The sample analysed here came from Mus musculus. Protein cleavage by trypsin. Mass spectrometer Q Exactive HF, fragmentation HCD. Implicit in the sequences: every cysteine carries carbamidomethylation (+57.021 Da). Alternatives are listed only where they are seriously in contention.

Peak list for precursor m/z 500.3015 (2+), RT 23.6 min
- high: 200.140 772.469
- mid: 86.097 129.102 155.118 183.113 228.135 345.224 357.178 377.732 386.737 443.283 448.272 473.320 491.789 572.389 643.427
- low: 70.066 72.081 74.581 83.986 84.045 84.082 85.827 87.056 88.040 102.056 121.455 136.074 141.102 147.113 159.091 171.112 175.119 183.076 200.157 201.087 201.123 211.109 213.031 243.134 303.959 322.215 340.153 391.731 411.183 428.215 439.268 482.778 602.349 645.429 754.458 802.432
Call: NIEAVKGLR (99%)
Modifications: none | Share of listed intensity explained: 82% | Neutral mass: 998.588 Da
Interpreted peaks: 72.081 = immonium V, 84.045 = immonium E-H2O, 84.082 = immonium K-NH3, 86.097 = immonium L/I, 87.056 = a1, 102.056 = immonium E, 171.112 = internal AV, 175.119 = y1, 183.076 = internal EA-H2O, 200.140 = a2, 201.087 = internal EA, 211.109 = b2-NH3, 228.135 = b2, 243.134 = internal IE, 322.215 = y6++, 340.153 = b3-NH3, 345.224 = y3, 357.178 = b3, 377.732 = y7-H2O++, 386.737 = y7++, 428.215 = b4, 443.283 = y8++, 473.320 = y4, 491.789 = precursor-NH3++, 572.389 = y5, 643.427 = y6, 754.458 = y7-H2O, 772.469 = y7